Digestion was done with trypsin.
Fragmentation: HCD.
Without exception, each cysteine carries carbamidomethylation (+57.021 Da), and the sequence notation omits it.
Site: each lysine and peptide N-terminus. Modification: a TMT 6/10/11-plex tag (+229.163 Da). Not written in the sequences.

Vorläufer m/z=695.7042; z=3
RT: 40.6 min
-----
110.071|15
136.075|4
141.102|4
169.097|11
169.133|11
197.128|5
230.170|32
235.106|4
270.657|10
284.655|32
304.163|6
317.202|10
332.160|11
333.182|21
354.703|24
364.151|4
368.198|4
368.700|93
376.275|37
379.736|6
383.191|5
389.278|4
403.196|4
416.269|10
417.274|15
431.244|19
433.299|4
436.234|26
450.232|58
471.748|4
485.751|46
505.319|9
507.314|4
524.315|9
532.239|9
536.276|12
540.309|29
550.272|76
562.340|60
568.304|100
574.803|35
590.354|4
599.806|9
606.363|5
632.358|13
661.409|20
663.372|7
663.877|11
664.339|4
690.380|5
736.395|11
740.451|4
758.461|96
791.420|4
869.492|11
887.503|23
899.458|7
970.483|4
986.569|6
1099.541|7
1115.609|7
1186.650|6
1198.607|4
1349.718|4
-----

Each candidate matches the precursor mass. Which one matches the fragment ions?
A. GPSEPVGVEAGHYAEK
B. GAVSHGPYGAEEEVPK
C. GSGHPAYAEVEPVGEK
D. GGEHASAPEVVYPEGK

GSGHPAYAEVEPVGEK, option C. The matched b and y ions number 2 for A, 1 for B, 24 for C and 3 for D.

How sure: secure, 99%
Explained peaks: 110.071 is H immonium, 136.075 is Y immonium, 141.102 is PA-CO internal, 169.097 is PA internal, 169.133 is PV-CO internal, 197.128 is PV internal, 230.170 is tag ion, 235.106 is AY internal, 284.655 is b(4)^2, 332.160 is PAY internal, 333.182 is b(5)^2, 364.151 is YAE internal, 368.700 is b(6)^2, 376.275 is y(1), 379.736 is y(5)^2, 383.191 is EPVG internal, 403.196 is PAYA internal, 431.244 is b(3), 450.232 is b(7)^2, 485.751 is b(8)^2, 505.319 is y(2), 532.239 is PAYAE internal, 540.309 is a(4), 550.272 is b(9)^2, 562.340 is y(3), 568.304 is b(4), 599.806 is b(10)^2, 661.409 is y(4), 736.395 is b(6), 740.451 is y(5)-H2O, 758.461 is y(5), 869.492 is y(6)-H2O, 887.503 is y(6), 899.458 is b(7), 986.569 is y(7), 1099.541 is b(9), 1115.609 is y(8), 1186.650 is y(9), 1198.607 is b(10), 1349.718 is y(10)